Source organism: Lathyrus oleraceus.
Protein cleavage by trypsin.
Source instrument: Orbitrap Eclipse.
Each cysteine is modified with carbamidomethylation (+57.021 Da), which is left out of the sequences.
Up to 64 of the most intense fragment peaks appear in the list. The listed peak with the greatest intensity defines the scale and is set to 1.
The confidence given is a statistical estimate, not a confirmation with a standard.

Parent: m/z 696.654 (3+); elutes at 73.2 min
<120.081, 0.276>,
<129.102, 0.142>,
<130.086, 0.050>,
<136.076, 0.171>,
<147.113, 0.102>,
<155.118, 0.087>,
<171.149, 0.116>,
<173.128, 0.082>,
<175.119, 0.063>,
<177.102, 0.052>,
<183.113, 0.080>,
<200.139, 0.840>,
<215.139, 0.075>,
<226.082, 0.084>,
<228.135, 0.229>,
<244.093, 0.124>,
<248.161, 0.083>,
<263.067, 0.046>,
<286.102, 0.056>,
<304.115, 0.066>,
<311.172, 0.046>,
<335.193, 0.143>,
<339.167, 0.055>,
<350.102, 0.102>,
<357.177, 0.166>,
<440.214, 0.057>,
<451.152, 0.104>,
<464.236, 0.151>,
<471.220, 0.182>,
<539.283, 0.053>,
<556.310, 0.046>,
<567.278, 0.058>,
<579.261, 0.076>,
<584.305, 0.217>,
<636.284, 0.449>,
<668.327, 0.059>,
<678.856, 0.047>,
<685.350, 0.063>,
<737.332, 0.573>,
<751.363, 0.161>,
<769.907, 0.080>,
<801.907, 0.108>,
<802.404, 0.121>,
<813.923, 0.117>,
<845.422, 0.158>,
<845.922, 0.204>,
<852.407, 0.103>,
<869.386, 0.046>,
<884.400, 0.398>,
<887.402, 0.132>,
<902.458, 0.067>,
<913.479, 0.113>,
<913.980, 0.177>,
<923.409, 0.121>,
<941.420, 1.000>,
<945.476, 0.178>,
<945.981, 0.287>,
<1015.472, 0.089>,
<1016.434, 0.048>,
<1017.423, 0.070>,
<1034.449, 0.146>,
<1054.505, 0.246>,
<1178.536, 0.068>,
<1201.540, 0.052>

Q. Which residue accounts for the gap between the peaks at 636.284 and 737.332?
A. The gap comes to 101.048. The residue that fits is threonine (T), residue mass 101.048.

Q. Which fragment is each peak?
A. 120.081 = imm F, 129.102 = y(1)-H2O+, 130.086 = y(1)-NH3+, 147.113 = y(1)+, 200.139 = a(2)+, 215.139 = int(IT), 226.082 = int(EN-H2O), 228.135 = b(2)+, 244.093 = int(EN), 248.161 = y(2)+, 286.102 = int(TSD-H2O), 304.115 = int(TSD), 335.193 = y(3)+, 339.167 = b(3)-H2O+, 350.102 = int(SDM(+15.99)), 357.177 = b(3)+, 451.152 = int(TSDM(+15.99)), 464.236 = y(4)+, 471.220 = b(4)+, 556.310 = a(5)+, 567.278 = b(5)-NH3+, 579.261 = y(5)+, 584.305 = b(5)+, 636.284 = y(6)+, 668.327 = b(6)-NH3+, 685.350 = b(6)+, 737.332 = y(7)+, 884.400 = y(8)+, 923.409 = y(9)-H2O+, 941.420 = y(9)+, 1016.434 = b(9)-H2O+, 1017.423 = b(9)-NH3+, 1034.449 = b(9)+, 1054.505 = y(10)+, 1201.540 = y(11)+

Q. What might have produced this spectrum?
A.
* NIENITSDM(+15.99)LGFTGDESTK [99%]